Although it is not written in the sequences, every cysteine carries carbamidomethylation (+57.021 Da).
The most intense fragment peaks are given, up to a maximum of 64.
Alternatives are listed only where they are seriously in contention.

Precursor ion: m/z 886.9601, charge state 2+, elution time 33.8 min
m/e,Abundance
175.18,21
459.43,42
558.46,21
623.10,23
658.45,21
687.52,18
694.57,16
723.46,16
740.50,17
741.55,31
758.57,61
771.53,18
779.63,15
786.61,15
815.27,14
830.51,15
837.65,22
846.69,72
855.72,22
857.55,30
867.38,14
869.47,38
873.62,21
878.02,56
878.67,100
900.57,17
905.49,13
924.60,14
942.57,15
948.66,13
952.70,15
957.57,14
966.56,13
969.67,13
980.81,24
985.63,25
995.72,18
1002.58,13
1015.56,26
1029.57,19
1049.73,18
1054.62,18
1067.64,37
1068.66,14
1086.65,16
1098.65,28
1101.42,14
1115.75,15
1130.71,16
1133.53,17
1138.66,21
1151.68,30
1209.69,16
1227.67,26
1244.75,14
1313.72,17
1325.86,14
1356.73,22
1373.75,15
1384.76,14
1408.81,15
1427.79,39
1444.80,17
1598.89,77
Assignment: GSAIAEELEDAIDRKR (secure, 99%)
Molecular formula: C73H125N23O28 | Calculated mass: 1771.9064 Da | Matched intensity: 48% | Backbone bonds with an ion: 12 of 15 | Neutral mass: 1771.906 Da
What each peak is: b15 (1598.89), y6 (758.57), precursor-H2O²⁺ (878.02), y3 (459.43), y12-NH3 (1427.79), y6-NH3 (741.55), y9-NH3 (1098.65), y10-NH3 (1227.67), b10 (1015.56), y8-NH3 (985.63), y10²⁺ (623.10), y11-NH3 (1356.73), y1 (175.18), b7 (658.45), y7 (873.62), y9²⁺ (558.46), b8 (771.53), y5 (687.52), b9 (900.57), y6-H2O (740.50), y12 (1444.80), b11 (1086.65), y13²⁺ (779.63), y9 (1115.75), y11 (1373.75), y10 (1244.75), y14²⁺ (815.27), y8 (1002.58)

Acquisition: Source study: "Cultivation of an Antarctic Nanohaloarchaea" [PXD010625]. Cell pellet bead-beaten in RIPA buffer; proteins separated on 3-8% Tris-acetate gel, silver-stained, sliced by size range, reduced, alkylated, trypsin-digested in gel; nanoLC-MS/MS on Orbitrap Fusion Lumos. The sample: run type: fraction series; organism: Candidatus Nanohaloarchaeum antarcticus with Halorubrum lacusprofundi (enrichment co-culture); material: cells (whole cell protein extract); extract: SDS-PAGE gel slice, in-gel trypsin digest; fraction: gel slice 52-95 kDa. Protease for the digest: trypsin. Acquired on Orbitrap Fusion Lumos. Low-resolution MS/MS; allow 0.5 m/z on fragment masses.